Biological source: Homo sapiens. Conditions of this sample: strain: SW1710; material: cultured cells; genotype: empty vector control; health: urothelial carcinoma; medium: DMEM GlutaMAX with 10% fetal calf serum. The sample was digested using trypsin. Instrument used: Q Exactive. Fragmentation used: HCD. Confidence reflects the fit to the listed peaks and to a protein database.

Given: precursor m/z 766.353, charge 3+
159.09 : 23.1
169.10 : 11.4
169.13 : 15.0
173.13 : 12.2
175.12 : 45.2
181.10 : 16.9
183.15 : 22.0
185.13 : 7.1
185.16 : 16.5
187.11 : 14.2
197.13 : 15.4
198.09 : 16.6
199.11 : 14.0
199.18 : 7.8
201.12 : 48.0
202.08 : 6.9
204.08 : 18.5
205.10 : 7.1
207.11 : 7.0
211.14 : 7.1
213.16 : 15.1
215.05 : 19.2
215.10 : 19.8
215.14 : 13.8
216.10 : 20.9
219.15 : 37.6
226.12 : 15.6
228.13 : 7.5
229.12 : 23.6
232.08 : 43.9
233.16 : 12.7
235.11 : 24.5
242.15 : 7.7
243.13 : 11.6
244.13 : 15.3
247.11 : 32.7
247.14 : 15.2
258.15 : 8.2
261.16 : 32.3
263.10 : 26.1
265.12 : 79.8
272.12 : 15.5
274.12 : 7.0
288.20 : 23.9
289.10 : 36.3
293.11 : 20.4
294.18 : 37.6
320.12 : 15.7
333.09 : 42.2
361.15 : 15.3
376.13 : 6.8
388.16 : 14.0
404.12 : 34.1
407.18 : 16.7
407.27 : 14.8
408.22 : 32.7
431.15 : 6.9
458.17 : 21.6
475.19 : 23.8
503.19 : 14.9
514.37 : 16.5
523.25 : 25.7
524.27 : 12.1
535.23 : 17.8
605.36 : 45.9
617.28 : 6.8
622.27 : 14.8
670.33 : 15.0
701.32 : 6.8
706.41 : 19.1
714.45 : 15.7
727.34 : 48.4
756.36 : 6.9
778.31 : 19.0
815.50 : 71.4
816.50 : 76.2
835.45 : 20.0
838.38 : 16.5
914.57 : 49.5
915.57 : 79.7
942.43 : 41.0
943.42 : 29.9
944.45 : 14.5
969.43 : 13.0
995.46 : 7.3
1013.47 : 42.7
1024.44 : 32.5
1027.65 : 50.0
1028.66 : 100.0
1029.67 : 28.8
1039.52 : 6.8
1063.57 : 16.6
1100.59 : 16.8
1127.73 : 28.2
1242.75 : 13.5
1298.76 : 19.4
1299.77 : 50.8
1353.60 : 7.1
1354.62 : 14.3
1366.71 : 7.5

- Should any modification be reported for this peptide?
  Yes. To be listed: carbamidomethylation on C3.

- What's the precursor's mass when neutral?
  The m/z less the proton mass (1.00728), all multiplied by 3, is 2296.037 Da.

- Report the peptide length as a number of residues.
  Residue count: 20.

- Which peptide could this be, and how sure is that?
  FVC(+57.02)QSSSIDFLASQGFDFNK
Probability: 0.90

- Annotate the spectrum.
  219.15 a2; 244.13 y2-NH3; 247.14 b2; 261.16 y2; 407.18 b3; 408.22 y3; 523.25 y4; 535.23 b4; 622.27 b5; 670.33 y5; 727.34 y6; 838.38 y7-NH3; 942.43 y8; 995.46 y9-H2O; 1013.47 y9; 1024.44 b9

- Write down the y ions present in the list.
  y2, y3, y4, y5, y6, y8 and y9.

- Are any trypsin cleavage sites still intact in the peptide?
  None present.